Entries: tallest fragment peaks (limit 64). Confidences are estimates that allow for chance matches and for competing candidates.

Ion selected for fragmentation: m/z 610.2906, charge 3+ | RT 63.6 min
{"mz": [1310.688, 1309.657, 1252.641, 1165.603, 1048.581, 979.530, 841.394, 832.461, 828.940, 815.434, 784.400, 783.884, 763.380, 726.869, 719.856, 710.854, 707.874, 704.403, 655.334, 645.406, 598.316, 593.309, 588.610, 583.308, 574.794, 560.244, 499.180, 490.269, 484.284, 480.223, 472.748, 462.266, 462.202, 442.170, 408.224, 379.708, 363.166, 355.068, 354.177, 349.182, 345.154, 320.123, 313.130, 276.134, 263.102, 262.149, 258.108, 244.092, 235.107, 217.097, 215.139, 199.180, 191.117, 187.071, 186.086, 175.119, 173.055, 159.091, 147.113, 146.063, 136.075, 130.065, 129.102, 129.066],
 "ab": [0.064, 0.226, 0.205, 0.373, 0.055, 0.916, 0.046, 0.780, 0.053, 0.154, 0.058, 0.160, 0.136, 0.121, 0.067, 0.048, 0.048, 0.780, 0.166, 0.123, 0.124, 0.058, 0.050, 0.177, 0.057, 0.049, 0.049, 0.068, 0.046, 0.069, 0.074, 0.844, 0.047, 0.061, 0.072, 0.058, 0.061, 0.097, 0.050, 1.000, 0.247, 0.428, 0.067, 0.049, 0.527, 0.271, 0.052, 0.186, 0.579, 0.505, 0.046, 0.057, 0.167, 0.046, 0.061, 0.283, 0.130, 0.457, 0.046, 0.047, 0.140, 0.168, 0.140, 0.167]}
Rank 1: FDGAEGSWFQK[GG]ISSR
Estimated confidence: 99%
Modifications: a diglycine remnant of ubiquitin on K11
Chemical formula: C81H117N23O26
Calculated mass: 1827.8540 Da
Intensity explained: 75%
Bonds covered: 14 of 14
Source protein: Rho guanine nucleotide exchange factor 1 (Arhgef1, Q61210)
Taxon: Mus musculus
Precursor neutral mass: 1827.850 Da
Stretches of unproven order: none
Marked peaks:
129.066  int(GA)
159.091  W immonium
173.055  int(DG)
175.119  y1+
187.071  int(EG)
235.107  a2+
244.092  int(DGA)
258.108  int(GAE)
262.149  y2+
263.102  b2+
276.134  int(FQ)
320.123  b3+
349.182  y3+
408.224  y6-NH3++
462.266  y4+
484.284  int(QK[GG]I)
490.269  y7++
574.794  y8-NH3++
583.308  y8++
655.334  y10++
704.403  y5+
710.854  y11-H2O++
719.856  y11++
783.884  y13++
815.434  y6-NH3+
832.461  y6+
841.394  y14++
979.530  y7+
1165.603  y8+
1252.641  y9+
1309.657  y10+

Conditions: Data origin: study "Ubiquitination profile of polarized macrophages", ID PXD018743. The sample under study is from Mus musculus. The study profiles protein ubiquitination in mouse macrophages polarized by different stimuli. Macrophages treated with PBS (control), LPS (pro-inflammatory) or IL-4 (alternative stimulation) were subjected to ubiquitin-remnant (K-ε-GG) peptide enrichment and label-free LC-MS/MS, one run per condition. Conditions of this sample: material: macrophages; treatment: interleukin-4; extract: K-ε-GG ubiquitin remnant peptide enrichment. Protease: trypsin. Acquisition details: instrument Q Exactive, fragmentation HCD.